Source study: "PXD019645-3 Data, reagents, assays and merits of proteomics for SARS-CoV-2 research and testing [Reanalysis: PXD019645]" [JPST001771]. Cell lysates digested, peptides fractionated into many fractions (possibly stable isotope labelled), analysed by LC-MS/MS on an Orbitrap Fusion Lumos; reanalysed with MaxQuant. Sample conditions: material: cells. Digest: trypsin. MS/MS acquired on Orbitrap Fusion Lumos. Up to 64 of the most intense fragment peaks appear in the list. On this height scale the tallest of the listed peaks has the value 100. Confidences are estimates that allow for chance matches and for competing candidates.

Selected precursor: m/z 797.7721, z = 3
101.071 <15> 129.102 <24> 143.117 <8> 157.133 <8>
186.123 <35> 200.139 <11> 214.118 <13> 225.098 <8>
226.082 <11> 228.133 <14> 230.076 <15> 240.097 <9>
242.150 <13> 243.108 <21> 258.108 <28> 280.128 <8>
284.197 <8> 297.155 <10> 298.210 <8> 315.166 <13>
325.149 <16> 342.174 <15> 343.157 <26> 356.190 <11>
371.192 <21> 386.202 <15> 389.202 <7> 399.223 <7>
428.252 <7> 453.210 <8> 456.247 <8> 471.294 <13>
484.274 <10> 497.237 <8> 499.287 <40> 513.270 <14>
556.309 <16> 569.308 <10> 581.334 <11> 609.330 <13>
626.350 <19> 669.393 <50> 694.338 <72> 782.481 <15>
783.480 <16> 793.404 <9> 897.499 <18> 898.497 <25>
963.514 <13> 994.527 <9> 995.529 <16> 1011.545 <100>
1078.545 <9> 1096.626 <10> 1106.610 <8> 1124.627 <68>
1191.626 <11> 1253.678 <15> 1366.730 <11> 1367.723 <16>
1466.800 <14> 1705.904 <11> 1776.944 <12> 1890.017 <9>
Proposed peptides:
* TSSIIIALTDGKLDGLVPSYAEK	fairly confident
Formula: C107H179N25O36; Precursor error: +0.0 ppm; Bond coverage: 9 of 22; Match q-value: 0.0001; Order not fixed by the main ion series: T1-I4, L8-K12, G15-L16, P18-K23
Identified fragments:
101.071 <15>[?] 129.102 <24>[y1-H2O+] 143.117 <8>[?] 157.133 <8>[?]
186.123 <35>[?] 200.139 <11>[?] 214.118 <13>[?] 225.098 <8>[?]
226.082 <11>[?] 228.133 <14>[?] 230.076 <15>[?] 240.097 <9>[?]
242.150 <13>[?] 243.108 <21>[?] 258.108 <28>[b3-H2O+] 280.128 <8>[?]
284.197 <8>[?] 297.155 <10>[?] 298.210 <8>[?] 315.166 <13>[?]
325.149 <16>[?] 342.174 <15>[?] 343.157 <26>[?] 356.190 <11>[?]
371.192 <21>[b4-H2O+] 386.202 <15>[?] 389.202 <7>[b4+] 399.223 <7>[?]
428.252 <7>[?] 453.210 <8>[?] 456.247 <8>[?] 471.294 <13>[?]
484.274 <10>[b5-H2O+] 497.237 <8>[?] 499.287 <40>[?] 513.270 <14>[?]
556.309 <16>[?] 569.308 <10>[?] 581.334 <11>[?] 609.330 <13>[?]
626.350 <19>[?] 669.393 <50>[?] 694.338 <72>[y6+] 782.481 <15>[?]
783.480 <16>[?] 793.404 <9>[y7+] 897.499 <18>[?] 898.497 <25>[?]
963.514 <13>[y9+] 994.527 <9>[?] 995.529 <16>[?] 1011.545 <100>[?]
1078.545 <9>[y10+] 1096.626 <10>[?] 1106.610 <8>[?] 1124.627 <68>[?]
1191.626 <11>[y11+] 1253.678 <15>[?] 1366.730 <11>[?] 1367.723 <16>[?]
1466.800 <14>[?] 1705.904 <11>[y16+] 1776.944 <12>[y17+] 1890.017 <9>[y18+]